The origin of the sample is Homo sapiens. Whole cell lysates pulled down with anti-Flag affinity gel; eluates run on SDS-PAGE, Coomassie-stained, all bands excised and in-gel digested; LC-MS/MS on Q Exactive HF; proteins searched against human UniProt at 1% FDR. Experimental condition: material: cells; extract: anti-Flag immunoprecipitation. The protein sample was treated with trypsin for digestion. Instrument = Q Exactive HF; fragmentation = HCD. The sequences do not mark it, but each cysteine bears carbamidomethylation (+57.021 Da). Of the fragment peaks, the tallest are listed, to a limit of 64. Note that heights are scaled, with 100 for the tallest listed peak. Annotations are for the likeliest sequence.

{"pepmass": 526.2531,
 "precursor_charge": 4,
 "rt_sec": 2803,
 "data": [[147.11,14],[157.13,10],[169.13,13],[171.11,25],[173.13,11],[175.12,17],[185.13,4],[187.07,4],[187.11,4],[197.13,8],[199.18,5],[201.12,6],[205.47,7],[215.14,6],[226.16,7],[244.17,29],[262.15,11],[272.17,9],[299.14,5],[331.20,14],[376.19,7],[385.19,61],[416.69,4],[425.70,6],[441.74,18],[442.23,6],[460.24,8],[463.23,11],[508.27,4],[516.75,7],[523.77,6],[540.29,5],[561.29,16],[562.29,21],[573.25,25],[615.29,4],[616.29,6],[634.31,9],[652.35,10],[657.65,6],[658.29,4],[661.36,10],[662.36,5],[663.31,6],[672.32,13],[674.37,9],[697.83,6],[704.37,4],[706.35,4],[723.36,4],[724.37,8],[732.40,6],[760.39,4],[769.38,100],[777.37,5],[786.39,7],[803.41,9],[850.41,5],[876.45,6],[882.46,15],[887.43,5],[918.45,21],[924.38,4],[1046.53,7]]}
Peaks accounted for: 147.11 = y1, 244.17 = y2, 331.20 = y3, 460.24 = y4, 561.29 = y5, 674.37 = y6, 803.41 = y7, 918.45 = y8, 1046.53 = y9, 523.77 = y9++, 652.35 = y12++, 615.29 = y16+++, 634.31 = y17+++, 663.31 = y18+++, 226.16 = y2-H2O, 442.23 = y4-H2O, 786.39 = y7-NH3
Call: GGSGSHNW[+15.9949]GTVKDELTESPK
ID confidence: leaning, 70%
Alternatives: GGSGSH[+15.9949]NWGTVKDELTESPK (doubtful, 5%); something else (doubtful, 25%)
Same sequence; the site is what is uncertain.
Observed mass: 2100.983 Da